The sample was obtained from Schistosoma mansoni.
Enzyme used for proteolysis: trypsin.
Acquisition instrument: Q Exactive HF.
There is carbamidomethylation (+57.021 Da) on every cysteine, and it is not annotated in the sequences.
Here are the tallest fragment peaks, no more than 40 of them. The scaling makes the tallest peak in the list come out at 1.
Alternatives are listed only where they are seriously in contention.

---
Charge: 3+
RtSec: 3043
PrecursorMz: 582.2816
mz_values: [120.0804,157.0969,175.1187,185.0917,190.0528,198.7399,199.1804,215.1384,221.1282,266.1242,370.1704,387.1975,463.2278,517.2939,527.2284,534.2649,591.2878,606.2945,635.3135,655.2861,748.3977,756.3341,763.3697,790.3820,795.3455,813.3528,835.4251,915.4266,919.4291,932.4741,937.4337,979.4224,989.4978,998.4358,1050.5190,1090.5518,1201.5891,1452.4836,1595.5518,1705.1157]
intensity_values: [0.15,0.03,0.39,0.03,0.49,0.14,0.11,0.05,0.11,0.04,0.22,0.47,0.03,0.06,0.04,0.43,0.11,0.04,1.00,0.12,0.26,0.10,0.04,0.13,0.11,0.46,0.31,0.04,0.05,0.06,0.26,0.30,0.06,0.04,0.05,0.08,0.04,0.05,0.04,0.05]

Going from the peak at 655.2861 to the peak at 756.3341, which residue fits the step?
That is a gap of 101.0480, so it matches threonine (T) (residue mass 101.0477).

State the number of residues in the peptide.
15 residues.

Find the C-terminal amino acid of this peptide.
R, that is, arginine.

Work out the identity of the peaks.
175.1187 -> y1 | 387.1975 -> y3 | 534.2649 -> y4 | 635.3135 -> y5 | 748.3977 -> y6 | 835.4251 -> y7 | 932.4741 -> y8 | 989.4978 -> y9 | 1090.5518 -> y10 | 190.0528 -> b1 | 527.2284 -> b4 | 655.2861 -> b5 | 756.3341 -> b6 | 813.3528 -> b7 | 606.2945 -> b11++ | 370.1704 -> y3-NH3 | 1201.5891 -> y11-NH3 | 463.2278 -> b4-CH4SO | 591.2878 -> b5-CH4SO | 795.3455 -> b7-H2O | 979.4224 -> b9-H2O | 157.0969 -> PS-CO internal | 185.0917 -> PS internal | 215.1384 -> IT internal | 266.1242 -> HQ internal | 120.0804 -> immonium F

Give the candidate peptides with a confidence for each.
(ac)-M(ox)ISHQTGPSITFPDR (99%)